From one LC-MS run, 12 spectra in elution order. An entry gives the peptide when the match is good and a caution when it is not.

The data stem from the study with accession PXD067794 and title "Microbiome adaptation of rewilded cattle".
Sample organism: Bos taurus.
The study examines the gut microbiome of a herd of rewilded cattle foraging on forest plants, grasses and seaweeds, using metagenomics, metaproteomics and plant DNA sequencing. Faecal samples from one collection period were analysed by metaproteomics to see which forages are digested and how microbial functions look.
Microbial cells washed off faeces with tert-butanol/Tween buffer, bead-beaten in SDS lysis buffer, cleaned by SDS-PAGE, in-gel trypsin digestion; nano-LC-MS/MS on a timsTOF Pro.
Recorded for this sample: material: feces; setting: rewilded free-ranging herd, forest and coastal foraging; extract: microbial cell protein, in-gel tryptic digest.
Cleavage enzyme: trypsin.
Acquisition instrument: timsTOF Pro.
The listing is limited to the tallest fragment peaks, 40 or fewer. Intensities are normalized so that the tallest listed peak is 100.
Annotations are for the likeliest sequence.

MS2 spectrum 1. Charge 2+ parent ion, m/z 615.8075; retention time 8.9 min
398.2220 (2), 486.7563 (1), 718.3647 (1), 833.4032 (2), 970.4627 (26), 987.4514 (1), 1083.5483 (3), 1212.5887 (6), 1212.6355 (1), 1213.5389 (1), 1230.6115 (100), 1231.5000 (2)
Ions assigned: 718.3647 y(7), 833.4032 y(8), 970.4627 y(9), 1083.5483 y(10), 398.2220 b(3), 987.4514 b(9), 1230.6115 prec
What it could be:
1. FIHDQTSASPK: very high, 99%
Modified residues: none
Monoisotopic mass: 1229.6041 Da
Mass error: -2.9 ppm
Matched intensity: 92%
Bonds covered: 5 of 10

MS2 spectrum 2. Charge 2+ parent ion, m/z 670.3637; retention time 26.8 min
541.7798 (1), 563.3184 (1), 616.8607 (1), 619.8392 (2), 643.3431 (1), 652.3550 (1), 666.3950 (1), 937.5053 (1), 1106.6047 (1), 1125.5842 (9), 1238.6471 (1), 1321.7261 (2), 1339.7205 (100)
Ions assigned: 666.3950 y(5), 937.5053 y(8), 1125.5842 y(10), 619.8392 y(11) 2+, 1339.7205 prec
What it could be:
1. TLSTGVDRYISK: high, 90%
Modified residues: none
Monoisotopic mass: 1338.7143 Da
Mass error: -1.1 ppm
Matched intensity: 91%
Bonds covered: 4 of 11

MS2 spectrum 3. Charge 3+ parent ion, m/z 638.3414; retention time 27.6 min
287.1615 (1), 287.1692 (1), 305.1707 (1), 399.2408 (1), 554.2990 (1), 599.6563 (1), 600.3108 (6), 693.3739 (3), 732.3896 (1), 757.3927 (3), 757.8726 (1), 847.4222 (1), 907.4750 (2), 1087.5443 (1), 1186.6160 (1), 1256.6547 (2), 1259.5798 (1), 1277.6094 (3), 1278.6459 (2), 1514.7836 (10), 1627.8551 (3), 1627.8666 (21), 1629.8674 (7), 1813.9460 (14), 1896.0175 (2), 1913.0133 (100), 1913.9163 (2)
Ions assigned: 600.3108 y(5), 1087.5443 y(9), 1186.6160 y(10), 693.3739 y(12) 2+, 1514.7836 y(13), 1627.8666 y(14), 1813.9460 y(15), 907.4750 y(15) 2+, 399.2408 b(3), 1913.0133 prec
What it could be:
1. VWLEAKVETEKPEQAR: high, 90%
Modified residues: none
Monoisotopic mass: 1912.0054 Da
Mass error: -1.6 ppm
Matched intensity: 82%
Bonds covered: 7 of 15

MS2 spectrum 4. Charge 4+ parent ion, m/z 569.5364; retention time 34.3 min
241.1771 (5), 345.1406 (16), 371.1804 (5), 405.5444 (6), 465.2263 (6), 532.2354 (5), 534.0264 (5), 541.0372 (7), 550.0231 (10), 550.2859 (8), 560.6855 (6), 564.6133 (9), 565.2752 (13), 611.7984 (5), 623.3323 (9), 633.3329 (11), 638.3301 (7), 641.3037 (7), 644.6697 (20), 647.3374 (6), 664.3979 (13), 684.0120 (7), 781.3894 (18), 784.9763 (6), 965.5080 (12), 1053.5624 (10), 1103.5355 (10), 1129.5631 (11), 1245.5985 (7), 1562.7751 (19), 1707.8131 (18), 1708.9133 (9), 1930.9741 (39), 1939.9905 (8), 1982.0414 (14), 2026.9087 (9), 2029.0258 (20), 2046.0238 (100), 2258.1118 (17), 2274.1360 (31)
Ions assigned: 664.3979 y(5), 1053.5624 y(8), 633.3329 y(10) 2+, 1930.9741 y(17), 2046.0238 y(18), 345.1406 b(3), 611.7984 b(12) 2+, 2029.0258 y(18)-NH3, 1707.8131 b(16)-NH3, 565.2752 prec-NH3 4+
What it could be:
1. TQDPAKAPNSPDM[Oxidation]LEIEFKK: high, 90%
Modified residues: oxidation on M13
Monoisotopic mass: 2274.1202 Da
Mass error: -1.6 ppm
Matched intensity: 45%
Bonds covered: 5 of 19

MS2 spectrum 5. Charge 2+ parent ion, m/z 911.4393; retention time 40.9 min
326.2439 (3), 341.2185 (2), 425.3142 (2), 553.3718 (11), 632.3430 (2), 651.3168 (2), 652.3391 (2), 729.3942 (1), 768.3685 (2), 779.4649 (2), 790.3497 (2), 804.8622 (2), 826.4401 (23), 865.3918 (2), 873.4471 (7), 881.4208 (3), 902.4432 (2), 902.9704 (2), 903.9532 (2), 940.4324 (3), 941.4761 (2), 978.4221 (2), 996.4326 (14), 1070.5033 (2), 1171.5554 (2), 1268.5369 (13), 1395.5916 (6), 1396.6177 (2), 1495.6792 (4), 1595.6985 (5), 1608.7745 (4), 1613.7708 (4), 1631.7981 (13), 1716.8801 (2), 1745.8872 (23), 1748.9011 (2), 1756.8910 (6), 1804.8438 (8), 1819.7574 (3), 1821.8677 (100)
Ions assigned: 632.3430 y(6), 729.3942 y(7), 826.4401 y(8), 941.4761 y(9), 1070.5033 y(10), 1171.5554 y(11), 1595.6985 y(14), 651.3168 b(5), 881.4208 b(7), 996.4326 b(8), 978.4221 b(8)-H2O, 902.4432 prec-H2O 2+, 1821.8677 prec
What it could be:
1. LLM[Oxidation]YNTEDPPGSEALR: high, 90%
Modified residues: oxidation on M3
Monoisotopic mass: 1820.8615 Da
Mass error: +1.4 ppm
Matched intensity: 55%
Bonds covered: 7 of 15

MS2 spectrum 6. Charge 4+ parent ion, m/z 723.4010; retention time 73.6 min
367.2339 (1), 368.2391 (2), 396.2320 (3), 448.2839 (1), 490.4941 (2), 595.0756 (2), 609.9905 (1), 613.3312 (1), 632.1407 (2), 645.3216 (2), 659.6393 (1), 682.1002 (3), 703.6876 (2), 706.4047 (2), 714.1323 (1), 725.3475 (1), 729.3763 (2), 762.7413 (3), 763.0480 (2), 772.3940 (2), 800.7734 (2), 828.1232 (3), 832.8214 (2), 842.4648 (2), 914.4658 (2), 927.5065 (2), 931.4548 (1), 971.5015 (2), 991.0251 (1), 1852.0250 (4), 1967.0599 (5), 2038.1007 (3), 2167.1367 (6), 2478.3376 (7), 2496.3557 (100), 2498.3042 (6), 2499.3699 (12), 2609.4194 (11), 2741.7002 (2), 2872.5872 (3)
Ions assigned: 842.4648 y(14) 2+, 1852.0250 y(16), 1967.0599 y(17), 2038.1007 y(18), 762.7413 y(20) 3+, 2496.3557 y(22), 2609.4194 y(23), 706.4047 b(7), 448.2839 y(8)-H2O 2+, 2167.1367 y(19)-H2O, 2478.3376 y(22)-H2O, 645.3216 int. PLTFAD
What it could be:
1. [Gln->pyro-Glu]-QGLLPLTFADPADYNKIHPVDKLTIK: high, 90%
Modified residues: cyclisation to pyroglutamate on the N-terminus
Monoisotopic mass: 2889.5640 Da
Mass error: +3.8 ppm
Matched intensity: 69%
Bonds covered: 8 of 25

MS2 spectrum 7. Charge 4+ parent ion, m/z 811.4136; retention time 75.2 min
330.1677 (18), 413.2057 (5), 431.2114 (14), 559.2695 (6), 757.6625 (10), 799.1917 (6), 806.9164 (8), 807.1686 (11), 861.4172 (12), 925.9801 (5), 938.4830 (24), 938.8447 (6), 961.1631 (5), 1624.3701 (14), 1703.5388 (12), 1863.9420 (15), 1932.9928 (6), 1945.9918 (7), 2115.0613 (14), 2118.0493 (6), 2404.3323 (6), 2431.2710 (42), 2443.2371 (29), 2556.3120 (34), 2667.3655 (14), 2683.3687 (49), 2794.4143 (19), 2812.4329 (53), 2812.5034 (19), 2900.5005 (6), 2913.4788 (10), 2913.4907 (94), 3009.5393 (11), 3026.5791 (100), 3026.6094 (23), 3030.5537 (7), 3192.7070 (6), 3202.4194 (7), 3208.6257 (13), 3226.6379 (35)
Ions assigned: 2115.0613 y(18), 2443.2371 y(21), 2556.3120 y(22), 2812.4329 y(24), 2913.4788 y(25), 3026.5791 y(26), 330.1677 b(3), 431.2114 b(4), 559.2695 b(5), 1945.9918 b(17), 2667.3655 y(23)-NH3, 2794.4143 y(24)-H2O, 3009.5393 y(26)-NH3, 413.2057 b(4)-H2O, 806.9164 prec-H2O 4+, 807.1686 prec-NH3 4+
What it could be:
1. SELTQQLNTLFQDKLGEVSTYTDDLQKK: high, 90%
Modified residues: none
Monoisotopic mass: 3241.6354 Da
Mass error: -3.1 ppm
Matched intensity: 45%
Bonds covered: 8 of 27

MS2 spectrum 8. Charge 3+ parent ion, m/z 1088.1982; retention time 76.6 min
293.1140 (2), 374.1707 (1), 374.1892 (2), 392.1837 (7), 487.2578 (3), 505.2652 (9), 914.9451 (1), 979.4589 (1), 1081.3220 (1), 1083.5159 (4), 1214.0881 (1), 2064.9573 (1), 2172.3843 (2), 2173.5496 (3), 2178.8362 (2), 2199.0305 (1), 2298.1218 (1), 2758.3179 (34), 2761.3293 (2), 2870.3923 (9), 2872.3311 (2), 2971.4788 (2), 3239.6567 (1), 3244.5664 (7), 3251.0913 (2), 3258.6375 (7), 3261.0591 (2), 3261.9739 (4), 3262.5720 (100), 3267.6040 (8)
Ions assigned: 914.9451 y(15) 2+, 979.4589 y(16) 2+, 2199.0305 y(18), 2298.1218 y(19), 1214.0881 y(20) 2+, 2758.3179 y(23), 293.1140 b(2), 392.1837 b(3), 505.2652 b(4), 374.1707 b(3)-H2O, 487.2578 b(4)-H2O, 3262.5720 prec
What it could be:
1. EYVLPSFEVQLEPEEKFYYIDDPDGLK: high, 90%
Modified residues: none
Monoisotopic mass: 3261.5645 Da
Mass error: +2.5 ppm
Matched intensity: 72%
Bonds covered: 8 of 26

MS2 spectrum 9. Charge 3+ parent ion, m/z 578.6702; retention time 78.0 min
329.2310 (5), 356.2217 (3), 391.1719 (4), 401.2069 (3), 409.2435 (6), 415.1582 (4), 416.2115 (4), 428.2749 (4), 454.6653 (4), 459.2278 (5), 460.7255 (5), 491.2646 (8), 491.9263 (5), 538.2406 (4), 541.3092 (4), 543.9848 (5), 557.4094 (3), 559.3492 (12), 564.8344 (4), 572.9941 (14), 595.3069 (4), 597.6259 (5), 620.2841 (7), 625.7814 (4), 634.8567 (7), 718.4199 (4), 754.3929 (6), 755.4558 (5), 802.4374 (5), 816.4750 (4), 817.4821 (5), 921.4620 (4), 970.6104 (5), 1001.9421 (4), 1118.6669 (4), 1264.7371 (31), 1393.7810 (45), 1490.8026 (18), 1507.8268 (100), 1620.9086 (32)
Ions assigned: 970.6104 y(8), 1264.7371 y(10), 1393.7810 y(11), 1507.8268 y(12), 1620.9086 y(13), 1490.8026 y(12)-NH3, 802.4374 y(13)-NH3 2+, 572.9941 prec-NH3 3+
What it could be:
1. LLNEFFLNVKDLLR: high, 90%
Modified residues: none
Monoisotopic mass: 1732.9876 Da
Mass error: +0.7 ppm
Matched intensity: 62%
Bonds covered: 5 of 13

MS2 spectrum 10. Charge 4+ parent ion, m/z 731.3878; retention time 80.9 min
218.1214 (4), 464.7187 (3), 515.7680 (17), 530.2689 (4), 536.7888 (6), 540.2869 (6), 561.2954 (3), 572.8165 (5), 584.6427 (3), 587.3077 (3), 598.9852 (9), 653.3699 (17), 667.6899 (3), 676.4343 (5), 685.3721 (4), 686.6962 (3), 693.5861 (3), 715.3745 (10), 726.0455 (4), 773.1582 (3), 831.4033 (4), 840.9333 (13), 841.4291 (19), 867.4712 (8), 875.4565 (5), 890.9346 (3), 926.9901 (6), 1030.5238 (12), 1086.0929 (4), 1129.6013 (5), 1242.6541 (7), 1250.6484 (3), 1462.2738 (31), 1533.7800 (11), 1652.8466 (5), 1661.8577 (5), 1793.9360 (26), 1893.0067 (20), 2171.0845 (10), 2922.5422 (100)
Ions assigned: 540.2869 y(4), 653.3699 y(5), 867.4712 y(7), 1030.5238 y(8), 515.7680 y(8) 2+, 1129.6013 y(9), 587.3077 b(4), 715.3745 b(6), 1533.7800 b(13), 840.9333 b(14) 2+, 1793.9360 b(15), 1893.0067 b(16), 2171.0845 b(18), 2922.5422 prec, 841.4291 b(14) 2+ M+1
What it could be:
1. RPWFAGDKLTFVDFLVYDVLDIHR: high, 90%
Modified residues: none
Monoisotopic mass: 2921.5228 Da
Mass error: -0.3 ppm
Matched intensity: 67%
Bonds covered: 10 of 23

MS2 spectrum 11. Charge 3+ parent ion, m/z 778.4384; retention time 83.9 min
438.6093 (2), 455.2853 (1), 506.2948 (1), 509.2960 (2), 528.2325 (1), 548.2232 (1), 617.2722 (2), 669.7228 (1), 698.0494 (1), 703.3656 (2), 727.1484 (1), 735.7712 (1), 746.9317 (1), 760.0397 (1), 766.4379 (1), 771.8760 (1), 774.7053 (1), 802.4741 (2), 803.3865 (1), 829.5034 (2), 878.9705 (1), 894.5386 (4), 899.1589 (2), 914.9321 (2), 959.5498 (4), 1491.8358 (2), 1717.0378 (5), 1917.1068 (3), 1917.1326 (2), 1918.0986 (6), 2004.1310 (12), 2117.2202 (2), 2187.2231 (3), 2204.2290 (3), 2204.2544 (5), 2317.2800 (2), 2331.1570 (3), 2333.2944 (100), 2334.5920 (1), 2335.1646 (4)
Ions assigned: 802.4741 y(13) 2+, 1717.0378 y(14), 894.5386 y(15) 2+, 1917.1068 y(16), 2004.1310 y(17), 2117.2202 y(18), 2204.2544 y(19), 617.2722 b(6), 2187.2231 b(19), 528.2325 b(5)-H2O, 2333.2944 prec, 1918.0986 y(16) M+1
What it could be:
1. [Acetyl]-SSLSEAIIHLAIDLFHQIRK: high, 90%
Modified residues: acetylation on the N-terminus
Monoisotopic mass: 2332.2903 Da
Mass error: +1.3 ppm
Matched intensity: 74%
Bonds covered: 8 of 19

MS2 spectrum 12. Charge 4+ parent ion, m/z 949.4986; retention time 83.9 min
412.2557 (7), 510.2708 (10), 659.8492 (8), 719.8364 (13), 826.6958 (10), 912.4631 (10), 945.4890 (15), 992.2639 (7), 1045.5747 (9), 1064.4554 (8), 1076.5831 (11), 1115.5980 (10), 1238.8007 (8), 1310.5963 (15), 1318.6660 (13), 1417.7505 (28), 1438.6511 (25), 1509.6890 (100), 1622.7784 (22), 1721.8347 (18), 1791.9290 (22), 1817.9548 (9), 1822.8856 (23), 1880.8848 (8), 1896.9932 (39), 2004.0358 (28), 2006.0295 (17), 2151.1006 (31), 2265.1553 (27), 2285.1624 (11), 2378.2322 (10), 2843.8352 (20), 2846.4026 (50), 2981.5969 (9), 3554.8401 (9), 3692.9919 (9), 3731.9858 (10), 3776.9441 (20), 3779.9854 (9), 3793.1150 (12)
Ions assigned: 1817.9548 y(16), 2004.0358 y(18), 2151.1006 y(19), 2265.1553 y(20), 2378.2322 y(21), 1318.6660 b(11), 659.8492 b(11) 2+, 1417.7505 b(12), 1791.9290 b(15)
What it could be:
1. ELDGINRIFLM[Oxidation]VLNFGESSVLNLKEM[Oxidation]ISNIPTR: low, 60%